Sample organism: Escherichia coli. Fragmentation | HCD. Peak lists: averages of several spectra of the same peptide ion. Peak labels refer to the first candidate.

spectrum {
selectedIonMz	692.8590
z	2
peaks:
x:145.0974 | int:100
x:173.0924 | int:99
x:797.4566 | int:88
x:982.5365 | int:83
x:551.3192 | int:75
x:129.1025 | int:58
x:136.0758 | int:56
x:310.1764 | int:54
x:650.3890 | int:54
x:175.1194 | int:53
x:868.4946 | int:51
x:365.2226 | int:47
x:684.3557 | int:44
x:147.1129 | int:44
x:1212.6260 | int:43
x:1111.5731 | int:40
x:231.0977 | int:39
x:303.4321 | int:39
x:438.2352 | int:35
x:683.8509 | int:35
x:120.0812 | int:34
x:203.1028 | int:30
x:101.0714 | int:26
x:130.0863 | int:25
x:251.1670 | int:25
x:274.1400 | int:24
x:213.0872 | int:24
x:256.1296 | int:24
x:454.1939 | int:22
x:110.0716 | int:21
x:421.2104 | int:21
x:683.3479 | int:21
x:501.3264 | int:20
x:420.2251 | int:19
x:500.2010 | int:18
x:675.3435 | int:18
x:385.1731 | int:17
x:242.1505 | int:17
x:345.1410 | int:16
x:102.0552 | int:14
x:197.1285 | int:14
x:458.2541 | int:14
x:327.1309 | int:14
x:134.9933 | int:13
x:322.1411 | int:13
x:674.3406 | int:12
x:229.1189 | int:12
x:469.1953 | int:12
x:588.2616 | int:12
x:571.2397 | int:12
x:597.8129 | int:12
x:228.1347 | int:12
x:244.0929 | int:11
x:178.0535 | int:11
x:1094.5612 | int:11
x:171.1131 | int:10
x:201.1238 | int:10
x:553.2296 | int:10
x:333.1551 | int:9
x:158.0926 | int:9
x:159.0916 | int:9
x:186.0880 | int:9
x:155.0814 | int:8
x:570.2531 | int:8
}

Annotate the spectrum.
147.11 y1 +K, 310.18 y2 +Y, 438.24 y3 +Q, 551.32 y4 +L, 650.39 y5 +V, 797.46 y6 +F, 868.49 y7 +A, 982.54 y8 +N, 1111.57 y9 +E, 1212.63 y10 +T, 173.09 b2 +TA, 274.14 b3 +T, 588.26 b6 +ENA, 129.10 y1-H2O, 130.09 y1-NH3, 420.23 y3-H2O, 421.21 y3-NH3, 1094.56 y9-NH3, 597.81 y10-H2O++, 155.08 b2-H2O, 256.13 b3-H2O, 385.17 b4-H2O, 500.20 b5-NH3, 570.25 b6-H2O, 571.24 b6-NH3, 145.10 a2, 683.85 p-H2O++, 158.09 int(NA-CO), 186.09 int(NA), 203.10 int(TE-CO), 213.09 int(TE-H2O), 231.10 int(TE), 242.15 int(LQ), 244.09 int(EN), 327.13 int(TEN-H2O), 333.16 int(NAF), 345.14 int(TEN), 101.07 imm Q, 102.06 imm E, 120.08 imm F, 136.08 imm Y, 684.36 p-H2O++ 13C

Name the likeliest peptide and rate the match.
TATENAFVLQYK
Confidence in the match: almost certain

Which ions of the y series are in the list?
y1, y2, y3, y4, y5, y6, y7, y8, y9 and y10.

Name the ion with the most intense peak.
The ion a2 accounts for m/z 145.0974: the first 2 residues (TA), charge 1+, minus CO.

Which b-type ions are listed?
b2, b3 and b6.